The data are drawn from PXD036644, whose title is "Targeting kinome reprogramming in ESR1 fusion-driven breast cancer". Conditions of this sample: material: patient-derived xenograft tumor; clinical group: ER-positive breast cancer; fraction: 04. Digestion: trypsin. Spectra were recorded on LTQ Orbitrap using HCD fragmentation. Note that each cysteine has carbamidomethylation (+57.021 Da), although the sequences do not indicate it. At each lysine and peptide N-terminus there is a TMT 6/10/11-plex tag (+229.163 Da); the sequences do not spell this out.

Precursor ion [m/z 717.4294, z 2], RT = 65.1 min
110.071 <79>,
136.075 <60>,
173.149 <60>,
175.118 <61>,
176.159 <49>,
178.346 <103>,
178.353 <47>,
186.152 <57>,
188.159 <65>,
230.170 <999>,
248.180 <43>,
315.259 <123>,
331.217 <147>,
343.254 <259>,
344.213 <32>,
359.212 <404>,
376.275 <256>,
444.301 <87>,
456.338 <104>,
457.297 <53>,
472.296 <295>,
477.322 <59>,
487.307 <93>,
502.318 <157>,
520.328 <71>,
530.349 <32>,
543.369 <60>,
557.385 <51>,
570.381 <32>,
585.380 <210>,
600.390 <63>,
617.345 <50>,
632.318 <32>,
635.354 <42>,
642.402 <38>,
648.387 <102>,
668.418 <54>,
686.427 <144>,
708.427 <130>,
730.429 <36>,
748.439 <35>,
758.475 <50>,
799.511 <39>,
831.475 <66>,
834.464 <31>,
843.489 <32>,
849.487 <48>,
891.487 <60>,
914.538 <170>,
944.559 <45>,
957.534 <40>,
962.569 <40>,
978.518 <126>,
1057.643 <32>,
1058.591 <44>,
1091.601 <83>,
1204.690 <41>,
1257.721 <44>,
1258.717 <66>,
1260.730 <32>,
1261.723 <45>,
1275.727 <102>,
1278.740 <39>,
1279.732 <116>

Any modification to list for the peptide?
No, there is none to report.

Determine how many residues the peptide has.
Number of residues: 9.

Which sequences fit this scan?
ILTELDGSK
Match probability: 0.99

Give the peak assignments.
whole tag 230.170, a1 315.259, b1 343.254, y1 376.275, b2 456.338, y3-H2O 502.318, y3 520.328, b3 557.385, y4-H2O 617.345, y4 635.354, b4-H2O 668.418, b4 686.427, precursor-H2O²⁺ 708.427, y5-H2O 730.429, y5 748.439, b5 799.511, b6 914.538, b8 1058.591

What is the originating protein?
Sperm-associated antigen 1 (Spag1, Q80ZX8, Mus musculus), residues 552 to 560.

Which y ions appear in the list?
y1, y3, y4 and y5.

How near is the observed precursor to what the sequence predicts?
From the calculated m/z, 717.4344, an error of -7.0 ppm follows.